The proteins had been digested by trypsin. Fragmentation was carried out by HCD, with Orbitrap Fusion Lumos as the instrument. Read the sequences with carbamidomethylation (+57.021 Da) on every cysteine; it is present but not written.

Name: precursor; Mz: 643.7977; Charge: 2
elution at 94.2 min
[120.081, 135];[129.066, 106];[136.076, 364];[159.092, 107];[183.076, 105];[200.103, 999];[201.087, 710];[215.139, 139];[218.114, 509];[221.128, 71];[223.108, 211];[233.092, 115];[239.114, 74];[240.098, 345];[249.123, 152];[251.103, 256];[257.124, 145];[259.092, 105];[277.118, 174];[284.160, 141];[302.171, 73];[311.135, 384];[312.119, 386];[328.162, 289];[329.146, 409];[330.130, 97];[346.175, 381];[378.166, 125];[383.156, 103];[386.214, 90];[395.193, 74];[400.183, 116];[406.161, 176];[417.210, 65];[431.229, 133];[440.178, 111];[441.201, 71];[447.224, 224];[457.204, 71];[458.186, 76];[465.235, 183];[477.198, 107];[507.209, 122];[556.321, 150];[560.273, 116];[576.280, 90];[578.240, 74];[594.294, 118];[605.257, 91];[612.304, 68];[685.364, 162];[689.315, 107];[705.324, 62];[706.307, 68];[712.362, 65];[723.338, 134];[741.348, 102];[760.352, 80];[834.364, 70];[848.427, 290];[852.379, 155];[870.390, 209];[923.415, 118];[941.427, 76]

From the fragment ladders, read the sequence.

In neutral form, the 2+ precursor at m/z 643.7977 has a mass of 1285.581 Da.

y fragments, read from the C-terminus, starting with one water and one proton (19.018):
y2 218.114: +199.096 = a mass that would fit A + Q
y3 346.175: +128.061 = Q
y4 417.210: +71.035 = A
y ion 923.415: +506.205 = an unresolved gap
MH+ exceeds the last y ion by 363.17, corresponding to an unresolved gap

b ions read from the N-terminal end; the starting point is a proton (1.007):
b2 251.103: +250.096 = a mass that would fit S + Y
b4 465.235: +214.132 = a mass that would fit L/I + T
b5 612.304: +147.069 = F
b6 741.348: +129.044 = E
b7 870.390: +129.042 = E
b8 941.427: +71.037 = A
From the last b ion to the whole peptide (MH+ - H2O): 327.15 = an unresolved gap

Joining the ladders at b 251.103 and y 923.415: 113.08 = L/I
Joining the ladders at b 465.235 and y 923.415: 101.05 = T

Together the steps give <gap 250.096>LTFEEAQ<gap 199.096>, with each open stretch written as its mass. Each L may be isoleucine.

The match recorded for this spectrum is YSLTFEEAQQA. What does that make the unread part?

YS weighs 250.095, for the gap of 250.096.
QA weighs 199.096, for the gap of 199.096.
The peptide's calculated mass is 1285.583 Da.

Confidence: high
Assigned peaks:
120.081 imm. F
136.076 imm. Y
200.103 y2-H2O
201.087 y2-NH3
215.139 int(LT)
218.114 y2
221.128 int(TF-CO)
223.108 a2
233.092 b2-H2O
249.123 int(TF)
251.103 b2
257.124 int(QQ)
259.092 int(EE)
277.118 int(FE)
284.160 int(SLT-H2O)
302.171 int(SLT)
312.119 int(EEA-H2O)
328.162 y3-H2O
329.146 y3-NH3
330.130 int(EEA)
346.175 y3
378.166 int(TFE)
400.183 y4-NH3
406.161 int(FEE)
417.210 y4
447.224 b4-H2O
457.204 int(EAQQ)
458.186 int(EEAQ)
465.235 b4
477.198 int(FEEA)
507.209 int(TFEE)
594.294 b5-H2O
612.304 b5
723.338 b6-H2O
741.348 b6
852.379 b7-H2O
870.390 b7
923.415 y8
941.427 b8